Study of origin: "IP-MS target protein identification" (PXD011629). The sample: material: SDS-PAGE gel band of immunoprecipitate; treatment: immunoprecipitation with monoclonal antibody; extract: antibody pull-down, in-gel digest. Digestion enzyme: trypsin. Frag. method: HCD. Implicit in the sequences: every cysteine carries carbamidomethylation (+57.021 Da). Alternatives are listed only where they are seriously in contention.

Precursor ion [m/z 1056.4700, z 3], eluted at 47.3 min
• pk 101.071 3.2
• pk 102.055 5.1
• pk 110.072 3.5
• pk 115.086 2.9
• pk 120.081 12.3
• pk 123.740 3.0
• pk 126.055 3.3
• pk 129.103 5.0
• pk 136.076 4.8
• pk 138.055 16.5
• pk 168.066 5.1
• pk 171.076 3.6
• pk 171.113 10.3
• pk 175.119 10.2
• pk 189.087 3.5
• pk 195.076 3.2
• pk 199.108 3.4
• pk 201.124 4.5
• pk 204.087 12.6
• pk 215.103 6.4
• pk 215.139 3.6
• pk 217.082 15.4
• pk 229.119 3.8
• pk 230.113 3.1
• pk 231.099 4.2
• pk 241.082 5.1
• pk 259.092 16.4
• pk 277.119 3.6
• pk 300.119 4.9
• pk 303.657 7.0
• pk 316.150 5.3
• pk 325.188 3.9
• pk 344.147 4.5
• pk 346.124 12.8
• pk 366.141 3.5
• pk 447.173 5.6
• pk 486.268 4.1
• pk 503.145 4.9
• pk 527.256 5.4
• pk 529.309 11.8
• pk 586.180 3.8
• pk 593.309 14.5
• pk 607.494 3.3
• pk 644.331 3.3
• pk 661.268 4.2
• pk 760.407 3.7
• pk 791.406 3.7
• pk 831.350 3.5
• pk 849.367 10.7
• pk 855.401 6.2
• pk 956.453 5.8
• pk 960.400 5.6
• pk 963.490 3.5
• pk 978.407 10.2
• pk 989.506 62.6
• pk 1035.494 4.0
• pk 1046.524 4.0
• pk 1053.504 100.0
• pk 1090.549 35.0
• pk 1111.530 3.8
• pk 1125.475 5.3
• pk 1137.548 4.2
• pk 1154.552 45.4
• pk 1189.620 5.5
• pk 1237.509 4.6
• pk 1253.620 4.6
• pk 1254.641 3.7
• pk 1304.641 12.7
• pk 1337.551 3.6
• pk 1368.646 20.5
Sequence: EEDM(ox)TKVEFETSEEVDVTPTFDTM(ox)GLR
How sure: highly likely
Modified residues: oxidation on M4 and oxidation on M24; Chemical formula: C133H207N31O54S2; Backbone bonds with an ion: 12 of 26; Neutral mass: 3166.388 Da; Stretches of unproven order: D3-V7, E10-V15, F21-D22, T23-L26
Explained peaks:
ion	m/z
a1	102.055
imm. F	120.081
int TS-H2O	171.076
int GL	171.113
y1	175.119
int TS	189.087
int TP	199.108
int VT	201.124
int VD	215.103
int SE	217.082
int VE	229.119
a2	231.099
b2-H2O	241.082
b2	259.092
int EF	277.119
int DVT	316.150
int EVD	344.147
a3	346.124
int ETSE	447.173
b4-H2O	503.145
y9++	527.256
y5-CH4SO	529.309
y5	593.309
y7-CH4SO	791.406
b7-H2O	831.350
b7	849.367
y7	855.401
y8	956.453
b8-H2O	960.400
b8	978.407
y9-CH4SO	989.506
y9-H2O	1035.494
y9	1053.504
y10-CH4SO	1090.549
b9	1125.475
y10	1154.552
y11-CH4SO	1189.620
y11	1253.620
y12-CH4SO	1304.641
b11-H2O	1337.551
y12	1368.646